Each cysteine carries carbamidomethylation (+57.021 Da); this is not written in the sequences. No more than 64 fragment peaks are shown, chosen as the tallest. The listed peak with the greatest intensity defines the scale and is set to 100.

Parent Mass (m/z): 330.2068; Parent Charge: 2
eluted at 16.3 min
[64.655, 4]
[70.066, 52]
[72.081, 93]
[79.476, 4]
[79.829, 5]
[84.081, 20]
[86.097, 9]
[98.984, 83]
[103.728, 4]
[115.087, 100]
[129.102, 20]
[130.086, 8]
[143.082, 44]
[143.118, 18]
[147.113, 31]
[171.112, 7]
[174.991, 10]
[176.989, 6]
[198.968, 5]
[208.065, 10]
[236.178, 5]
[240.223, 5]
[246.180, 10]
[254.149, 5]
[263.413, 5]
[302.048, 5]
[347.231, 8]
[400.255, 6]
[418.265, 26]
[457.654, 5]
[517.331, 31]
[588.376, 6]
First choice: AAVATVK
Probability: 99%
Elemental formula: C29H54N8O9 | Calculated mass: 658.4014 Da | Precursor error: -3.5 ppm | Precursor neutral mass: 658.399 Da | Order taken from the database: none
Marked peaks: imm(V) 72.081 | imm(K-NH3) 84.081 | a2 115.087 | y1-H2O 129.102 | y1-NH3 130.086 | b2 143.082 | internal AV-CO 143.118 | y1 147.113 | internal AV 171.112 | y2 246.180 | y3 347.231 | y4-H2O 400.255 | y4 418.265 | y5 517.331 | y6 588.376

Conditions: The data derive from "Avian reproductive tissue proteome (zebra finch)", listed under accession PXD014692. Sample from Taeniopygia guttata. Proteins were subjected to digestion with trypsin. Data were collected with HCD fragmentation on Q Exactive.